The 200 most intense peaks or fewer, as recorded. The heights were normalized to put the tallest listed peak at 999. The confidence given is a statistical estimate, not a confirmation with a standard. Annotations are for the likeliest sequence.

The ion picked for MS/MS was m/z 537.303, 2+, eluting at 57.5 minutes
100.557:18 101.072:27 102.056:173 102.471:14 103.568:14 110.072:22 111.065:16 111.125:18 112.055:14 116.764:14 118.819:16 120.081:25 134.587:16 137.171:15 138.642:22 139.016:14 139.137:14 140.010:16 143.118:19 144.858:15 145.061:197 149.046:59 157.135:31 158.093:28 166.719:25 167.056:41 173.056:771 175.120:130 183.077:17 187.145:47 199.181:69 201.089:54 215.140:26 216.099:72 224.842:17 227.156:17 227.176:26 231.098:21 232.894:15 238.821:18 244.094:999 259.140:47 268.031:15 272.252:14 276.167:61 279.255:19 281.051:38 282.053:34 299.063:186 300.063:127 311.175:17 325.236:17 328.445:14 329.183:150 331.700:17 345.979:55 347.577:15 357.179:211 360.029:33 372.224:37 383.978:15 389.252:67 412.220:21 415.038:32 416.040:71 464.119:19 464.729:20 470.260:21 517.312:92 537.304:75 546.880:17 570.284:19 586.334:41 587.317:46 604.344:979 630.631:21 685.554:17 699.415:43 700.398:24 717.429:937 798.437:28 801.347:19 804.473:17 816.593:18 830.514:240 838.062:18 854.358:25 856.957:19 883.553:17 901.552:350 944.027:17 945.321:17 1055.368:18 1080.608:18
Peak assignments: 244.094 b2; 604.344 y5; 717.429 y6; 173.056 b1; 901.552 y8; 830.514 y7; 357.179 b3; 145.061 a1; 102.056 imm E; 329.183 a3; 175.120 y1; 517.312 y4; 537.304 parent^2+; 216.099 a2; 199.181 internal LI-28; 389.252 y3; 276.167 y2; 259.140 y2-17; 187.145 internal LT-28; 587.317 y5-17; 699.415 y6-18; 586.334 y5-18; 372.224 y3-17; 798.437 b7; 158.093 y1-17; 101.072 imm Q; 215.140 internal LT; 227.176 internal LI; 700.398 y6-17; 470.260 b4
Interpretation: (carb)-EALISQLTR (prob. 99%)
Monoisotopic mass: 1072.5877 Da
Observed mass: 1072.591 Da
Residues whose order the peaks leave open: none

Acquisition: Sample: Homo sapiens. Sample conditions: clinical group: histologically normal; time: adult; material: heart; extract: basic reversed-phase peptide fractionation; method: basic reversed-phase fractionation, LTQ Orbitrap Velos; fraction: 25. Protease used: trypsin. Fragmentation type: HCD.